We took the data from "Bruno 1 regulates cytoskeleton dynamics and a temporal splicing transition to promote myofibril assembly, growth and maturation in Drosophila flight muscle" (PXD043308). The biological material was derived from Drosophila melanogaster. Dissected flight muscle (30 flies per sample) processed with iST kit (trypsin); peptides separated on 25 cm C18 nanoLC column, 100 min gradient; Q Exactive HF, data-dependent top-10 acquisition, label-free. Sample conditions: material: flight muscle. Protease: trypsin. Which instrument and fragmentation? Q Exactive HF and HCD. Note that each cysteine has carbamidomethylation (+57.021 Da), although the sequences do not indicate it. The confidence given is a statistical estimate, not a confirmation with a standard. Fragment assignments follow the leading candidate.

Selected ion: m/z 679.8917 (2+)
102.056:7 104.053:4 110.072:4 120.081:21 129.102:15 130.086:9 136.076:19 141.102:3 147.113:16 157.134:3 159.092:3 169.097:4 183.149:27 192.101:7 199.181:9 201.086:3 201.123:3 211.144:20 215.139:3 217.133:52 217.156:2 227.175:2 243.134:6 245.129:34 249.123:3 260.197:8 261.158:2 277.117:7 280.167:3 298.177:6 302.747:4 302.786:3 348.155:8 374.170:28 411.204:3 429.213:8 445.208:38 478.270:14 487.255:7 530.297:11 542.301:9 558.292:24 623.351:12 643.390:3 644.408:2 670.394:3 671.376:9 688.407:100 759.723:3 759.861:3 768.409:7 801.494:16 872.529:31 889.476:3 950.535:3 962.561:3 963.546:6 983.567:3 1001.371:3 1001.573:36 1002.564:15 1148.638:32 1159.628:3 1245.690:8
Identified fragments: 147.113 is y1+, 260.197 is y2+, 478.270 is y4+, 688.407 is y6+, 801.494 is y7+, 872.529 is y8+, 1001.573 is y9+, 1148.638 is y10+, 1245.690 is y11+, 623.351 is y11++, 211.144 is b2+, 487.255 is b4+, 558.292 is b5+, 671.376 is b6+, 129.102 is y1-H2O+, 130.086 is y1-NH3+, 670.394 is y6-H2O+, 983.567 is y9-H2O+, 950.535 is b9-H2O+, 183.149 is a2+, 530.297 is a5+, 201.086 is internal EA, 201.123 is internal IS, 217.133 is internal PF-CO, 245.129 is internal PF, 249.123 is internal FE-CO, 277.117 is internal FE, 280.167 is internal PIS-H2O, 298.177 is internal PIS, 348.155 is internal FEA, 374.170 is internal PFE, 429.213 is internal PISM, 445.208 is internal PFEA, 542.301 is internal PISML, 102.056 is immonium E, 104.053 is immonium M, 120.081 is immonium F
Top candidate: IPFEAIPISMLK [99%]
Modifications: none | Theoretical neutral mass: 1357.7679 Da | Error: +0.7 ppm | Intensity explained: 83% | Backbone bonds with an ion: 9 of 11 | Protein match: GH16740p (GstT4, Q8MRM0) | Residues: 28-39 | Organism: Drosophila melanogaster